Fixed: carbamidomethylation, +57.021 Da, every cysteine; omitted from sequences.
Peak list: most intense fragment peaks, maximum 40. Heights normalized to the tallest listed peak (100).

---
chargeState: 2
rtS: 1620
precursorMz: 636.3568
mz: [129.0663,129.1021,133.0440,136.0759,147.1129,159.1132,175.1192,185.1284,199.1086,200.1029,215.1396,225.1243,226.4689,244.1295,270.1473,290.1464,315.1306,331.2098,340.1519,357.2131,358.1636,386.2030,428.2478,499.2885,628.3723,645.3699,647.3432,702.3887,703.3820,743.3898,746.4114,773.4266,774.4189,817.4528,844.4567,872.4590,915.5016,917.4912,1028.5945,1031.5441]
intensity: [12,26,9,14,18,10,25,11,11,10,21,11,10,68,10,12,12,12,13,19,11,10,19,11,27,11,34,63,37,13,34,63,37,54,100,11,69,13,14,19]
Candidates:
1. SGVLAAAGTVNGVR: 0.99
Chemical formula: C53H94N18O18
Theoretical neutral mass: 1270.6993 Da
Intensity explained: 52%
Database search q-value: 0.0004
Observed mass: 1270.699 Da
Annotation: int(AG) at 129.0663, y1+ at 175.1192, int(LA) at 185.1284, int(AAG) at 200.1029, b3+ at 244.1295, y3+ at 331.2098, b4+ at 357.2131, b5+ at 428.2478, b6+ at 499.2885, y6+ at 645.3699, y7+ at 702.3887, y8+ at 773.4266, y9+ at 844.4567, y10+ at 915.5016, y11+ at 1028.5945
Apparently also in the isolation window: ELDVAVTAQTAR, charge 2, m/z 637.34; its peaks: b3+ at 358.1636, y6+ at 647.3432, y7+ at 746.4114, y8+ at 817.4528, y10+ at 1031.5441

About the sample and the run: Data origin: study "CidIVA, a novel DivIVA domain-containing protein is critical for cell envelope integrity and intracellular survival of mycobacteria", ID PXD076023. Recorded for this sample: organism: Mycobacterium smegmatis; material: cell lysate immunoprecipitate; treatment: anti-FLAG pull-down; time: 12 h growth. Digestion was done with trypsin. Data were collected with HCD fragmentation on orbitrap.